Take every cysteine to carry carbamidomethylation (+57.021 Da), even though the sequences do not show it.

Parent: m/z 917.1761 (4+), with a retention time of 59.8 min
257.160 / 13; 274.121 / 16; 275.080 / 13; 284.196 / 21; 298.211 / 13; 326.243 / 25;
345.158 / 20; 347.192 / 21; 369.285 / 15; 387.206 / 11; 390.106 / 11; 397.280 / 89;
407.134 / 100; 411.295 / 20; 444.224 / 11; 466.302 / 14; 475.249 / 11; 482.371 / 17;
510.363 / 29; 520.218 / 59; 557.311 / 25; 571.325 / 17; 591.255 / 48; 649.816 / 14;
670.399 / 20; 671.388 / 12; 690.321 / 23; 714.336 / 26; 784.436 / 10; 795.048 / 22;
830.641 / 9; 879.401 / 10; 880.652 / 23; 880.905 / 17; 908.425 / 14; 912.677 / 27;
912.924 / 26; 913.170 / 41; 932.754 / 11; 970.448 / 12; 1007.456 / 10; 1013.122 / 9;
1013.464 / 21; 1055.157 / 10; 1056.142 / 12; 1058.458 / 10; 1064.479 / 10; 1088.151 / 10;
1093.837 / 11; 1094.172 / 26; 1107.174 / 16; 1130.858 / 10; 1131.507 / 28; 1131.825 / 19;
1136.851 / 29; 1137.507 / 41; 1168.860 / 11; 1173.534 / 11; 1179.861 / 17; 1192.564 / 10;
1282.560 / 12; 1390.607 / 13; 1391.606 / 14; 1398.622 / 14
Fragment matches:
347.192: y3 +AEK
475.249: y4 +Q
649.816: y10^2
714.336: y11^2 +E
795.048: y19^3
1013.122: y24^3
1056.142: y25^3 +E
1093.837: y26^3 +L
1136.851: y27^3 +E
257.160: b2 +KQ
1282.560: b10
1173.534: b28^3
912.677: parent-17^4
912.924: parent-17^4 13C
913.170: parent-17^4 13C2
1013.464: y24^3 13C
1094.172: y26^3 13C
Peptide candidates: {"KQELEEICHDLEARVEEEEERCQHLQAEK picked at isotope +1": 0.80, "KQELEEICHDLEARVEEEEERCQ(deam)HLQAEK": 0.05}
Protein match: Myosin-9 (MYH9, P35579); Position in protein: 910-938; Protein's organism: Homo sapiens; Precursor neutral mass: 3664.675 Da (M+1 peak)

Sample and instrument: organism=Homo sapiens. The sample: clinical group: rheumatoid arthritis; material: CD4+ T cells; method: LC-MS/MS Q Exactive. The digesting enzyme was trypsin. Dissociation method: HCD.